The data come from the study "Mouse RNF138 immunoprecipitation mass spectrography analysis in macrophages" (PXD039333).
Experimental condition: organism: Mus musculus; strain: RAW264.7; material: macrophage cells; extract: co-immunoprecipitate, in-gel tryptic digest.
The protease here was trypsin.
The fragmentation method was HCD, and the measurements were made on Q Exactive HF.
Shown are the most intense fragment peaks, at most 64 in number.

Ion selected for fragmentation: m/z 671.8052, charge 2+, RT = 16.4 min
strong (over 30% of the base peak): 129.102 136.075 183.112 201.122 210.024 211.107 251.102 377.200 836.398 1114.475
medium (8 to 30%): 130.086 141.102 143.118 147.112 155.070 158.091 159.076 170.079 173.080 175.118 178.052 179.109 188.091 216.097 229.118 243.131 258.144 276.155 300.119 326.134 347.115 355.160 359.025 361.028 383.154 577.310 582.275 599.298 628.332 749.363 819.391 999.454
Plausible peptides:
* EVDYSD[Carbamidomethyl]SLTEK (very likely)
Modified residues: carbamidomethylation on D6 | Monoisotopic mass: 1341.5936 Da | Explained intensity: 60% | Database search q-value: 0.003 | Residues the ladder does not order: E1-V2, S7-L8
Matched peaks:
- y(1)-H2O, 129.102
- y(1)-NH3, 130.086
- imm. Y, 136.075
- y(1), 147.112
- a(2), 201.122
- b(2)-H2O, 211.107
- b(2), 229.118
- int(YS), 251.102
- y(2)-H2O, 258.144
- y(2), 276.155
- b(3)-H2O, 326.134
- int(SD[Carbamidomethyl]S), 347.115
- y(3), 377.200
- y(5), 577.310
- y(6), 749.363
- y(7), 836.398
- y(8), 999.454
- y(9), 1114.475